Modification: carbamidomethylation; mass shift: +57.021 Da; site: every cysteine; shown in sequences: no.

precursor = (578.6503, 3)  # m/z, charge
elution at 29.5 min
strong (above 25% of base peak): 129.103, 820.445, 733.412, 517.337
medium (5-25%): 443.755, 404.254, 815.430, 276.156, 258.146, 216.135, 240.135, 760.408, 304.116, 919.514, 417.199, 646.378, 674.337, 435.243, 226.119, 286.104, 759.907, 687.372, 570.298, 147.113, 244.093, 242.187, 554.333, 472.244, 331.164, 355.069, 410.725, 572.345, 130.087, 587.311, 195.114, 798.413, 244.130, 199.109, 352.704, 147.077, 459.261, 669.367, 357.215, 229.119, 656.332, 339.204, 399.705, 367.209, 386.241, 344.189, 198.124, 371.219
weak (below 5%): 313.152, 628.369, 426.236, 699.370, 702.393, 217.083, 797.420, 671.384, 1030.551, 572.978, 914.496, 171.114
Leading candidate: SKDKLDQVSSEIKEK
Conf.: 0.99
Competing matches: none
PTMs: none | Precursor mass error: +4.8 ppm | Bond coverage: 13 of 14 | Taxon: Homo sapiens | Stretches of unproven order: S1-K2
Peak identities: 129.103 y1-H2O, 130.087 y1-NH3, 147.113 y1, 198.124 b2-H2O, 199.109 b2-NH3, 216.135 b2, 217.083 int. SE, 229.119 int. LD, 242.187 int. KL, 244.093 int. DQ, 244.130 int. KD, 258.146 y2-H2O, 276.156 y2, 286.104 int. SSE-H2O, 304.116 int. SSE, 313.152 b3-H2O, 331.164 b3, 344.189 b6(2+), 357.215 int. DKL, 367.209 y6(2+), 386.241 y3-H2O, 399.705 b7-NH3(2+), 404.254 y3, 410.725 y7(2+), 417.199 int. SSEI, 459.261 b4, 472.244 int. DKLD, 517.337 y4, 554.333 b5-H2O, 572.345 b5, 572.978 precursor-NH3(3+), 628.369 y5-H2O, 646.378 y5, 687.372 b6, 702.393 y12(2+), 733.412 y6, 759.907 y13(2+), 760.408 y13(2+) M+1, 797.420 b7-H2O, 815.430 b7, 820.445 y7, 914.496 b8, 919.514 y8, 1030.551 y9-NH3

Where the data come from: Origin (species): Homo sapiens. The proteins underwent trypsin digestion. The spectra were recorded with HCD fragmentation.